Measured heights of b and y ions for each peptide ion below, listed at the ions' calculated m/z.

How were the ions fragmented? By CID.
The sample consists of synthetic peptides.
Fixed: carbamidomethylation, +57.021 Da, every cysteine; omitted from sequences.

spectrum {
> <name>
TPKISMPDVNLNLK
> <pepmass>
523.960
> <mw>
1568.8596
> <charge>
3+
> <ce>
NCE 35
m/z,Intensität (%),Zuordnung
147.113,1,y1
164.105,1,b3 2+
199.108,1,b2
244.166,1,y4 2+
260.197,1,y2
264.163,1,b5 2+
301.187,1,y5 2+
327.203,1,b3
329.683,5,b6 2+
350.721,5,y6 2+
374.240,3,y3
378.210,3,b7 2+
408.235,1,y7 2+
435.723,9,b8 2+
440.287,1,b4
456.761,100,y8 2+
485.257,11,b9 2+
487.324,7,y4
527.319,1,b5
542.279,4,b10 2+
565.797,1,y10 2+
598.821,2,b11 2+
601.367,23,y5
622.339,1,y11 2+
655.842,2,b12 2+
658.359,42,b6
686.387,1,y12 2+
700.435,7,y6
712.384,3,b13 2+
734.913,1,y13 2+
755.412,1,b7
815.462,5,y7
870.439,6,b8
912.515,9,y8
969.507,1,b9
1083.550,1,b10
1130.587,1,y10
1310.677,1,b12
}

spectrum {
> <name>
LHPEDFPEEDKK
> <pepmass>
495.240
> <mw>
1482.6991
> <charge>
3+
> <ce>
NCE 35
m/z,Intensität (%),Zuordnung
147.113,1,y1
195.621,1,y3 2+
239.126,1,b4 2+
251.150,24,b2
260.142,1,y4 2+
275.208,6,y2
296.640,1,b5 2+
348.203,1,b3
370.174,1,b6 2+
373.190,5,y6 2+
390.235,1,y3
418.701,1,b7 2+
446.724,15,y7 2+
483.222,1,b8 2+
504.238,1,y8 2+
519.277,1,y4
547.743,1,b9 2+
568.759,1,y9 2+
592.273,7,b5
605.257,6,b10 2+
617.285,100,y10 2+
648.320,2,y5
669.304,1,b11 2+
685.815,1,y11 2+
739.341,6,b6
745.373,4,y6
836.394,1,b7
892.441,1,y7
965.436,1,b8
1007.468,1,y8
1136.511,1,y9
1209.506,1,b10
}

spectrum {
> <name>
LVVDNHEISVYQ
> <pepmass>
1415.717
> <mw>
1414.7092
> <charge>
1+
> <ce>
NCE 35
m/z,Intensität (%),Zuordnung
496.240,1,y4
541.298,1,b5
609.324,4,y5
678.357,13,b6
738.367,1,y6
807.400,42,b7
875.426,9,y7
920.484,67,b8
989.469,43,y8
1007.516,24,b9
1104.496,5,y9
1106.584,61,b10
1203.564,6,y10
1269.647,100,b11
1302.632,1,y11
}